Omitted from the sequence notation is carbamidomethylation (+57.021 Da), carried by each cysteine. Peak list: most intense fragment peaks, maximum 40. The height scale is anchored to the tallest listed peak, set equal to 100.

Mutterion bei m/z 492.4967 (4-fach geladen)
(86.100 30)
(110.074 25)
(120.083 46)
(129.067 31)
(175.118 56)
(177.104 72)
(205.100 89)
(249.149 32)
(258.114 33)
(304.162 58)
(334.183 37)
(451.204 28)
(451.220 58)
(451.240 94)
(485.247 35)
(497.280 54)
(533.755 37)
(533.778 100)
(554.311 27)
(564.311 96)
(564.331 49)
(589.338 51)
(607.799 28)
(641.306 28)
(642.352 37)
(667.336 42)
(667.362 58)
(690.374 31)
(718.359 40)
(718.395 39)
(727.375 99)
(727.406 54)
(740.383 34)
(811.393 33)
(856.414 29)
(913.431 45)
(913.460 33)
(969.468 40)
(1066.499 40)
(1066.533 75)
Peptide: GFVPSPTSQPGGHESLVDR
Confidence in the match: 90%
PTMs: none
Calculated mass: 1965.9545 Da
Precursor mass error: +1.6 ppm
Matched intensity: 31%
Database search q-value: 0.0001
Source protein: Valine--tRNA ligase (VARS1, P26640)
Location: 967-985
Taxon: Homo sapiens
Neutral mass: 1965.958 Da
Assigned peaks: y(1) 175.12, y(5) 589.34, y(6) 718.36, y(9) 969.47, y(9)++ 485.25, y(10) 1066.53, y(12)++ 641.31, b(2) 205.10, b(3) 304.16, a(2) 177.10, imm F 120.08

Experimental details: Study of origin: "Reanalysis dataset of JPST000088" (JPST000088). Sample organism: Homo sapiens. Proteolysis: trypsin. The measurements were made on TripleTOF 5600.